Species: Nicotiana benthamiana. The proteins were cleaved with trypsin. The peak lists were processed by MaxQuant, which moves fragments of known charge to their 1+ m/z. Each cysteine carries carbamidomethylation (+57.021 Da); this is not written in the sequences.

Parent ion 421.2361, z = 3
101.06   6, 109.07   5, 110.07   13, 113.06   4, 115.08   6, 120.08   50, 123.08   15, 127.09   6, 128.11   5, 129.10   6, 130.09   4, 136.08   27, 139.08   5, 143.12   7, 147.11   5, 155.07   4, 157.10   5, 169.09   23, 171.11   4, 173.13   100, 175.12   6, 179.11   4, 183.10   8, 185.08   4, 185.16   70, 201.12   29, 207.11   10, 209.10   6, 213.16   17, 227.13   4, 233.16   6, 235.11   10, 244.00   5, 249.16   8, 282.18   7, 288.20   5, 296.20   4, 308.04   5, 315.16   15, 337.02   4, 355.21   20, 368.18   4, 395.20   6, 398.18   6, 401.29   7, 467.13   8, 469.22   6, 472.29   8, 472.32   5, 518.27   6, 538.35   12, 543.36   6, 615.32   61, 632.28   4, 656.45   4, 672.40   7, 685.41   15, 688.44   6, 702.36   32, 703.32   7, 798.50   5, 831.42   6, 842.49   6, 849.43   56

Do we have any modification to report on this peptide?
Modifications to report: none.

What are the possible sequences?
VLSLFSPYHAK
Assignment confidence: 0.99

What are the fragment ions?
- 110.07: H immonium
- 120.08: F immonium
- 129.10: y1-H2O
- 130.09: y1-NH3
- 136.08: Y immonium
- 147.11: y1
- 185.16: a2
- 201.12: y2-NH3
- 207.11: internal FS-CO
- 209.10: internal HA
- 213.16: b2
- 235.11: internal FS
- 282.18: b3-H2O
- 355.21: y3
- 398.18: internal PYH
- 469.22: internal PYHA
- 518.27: y4
- 615.32: y5
- 702.36: y6
- 831.42: y7-H2O
- 849.43: y7

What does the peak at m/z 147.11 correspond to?
m/z: 147.11 | Ion: y1 | Description: the last residue (K), charge 1+

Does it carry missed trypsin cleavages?
No missed sites.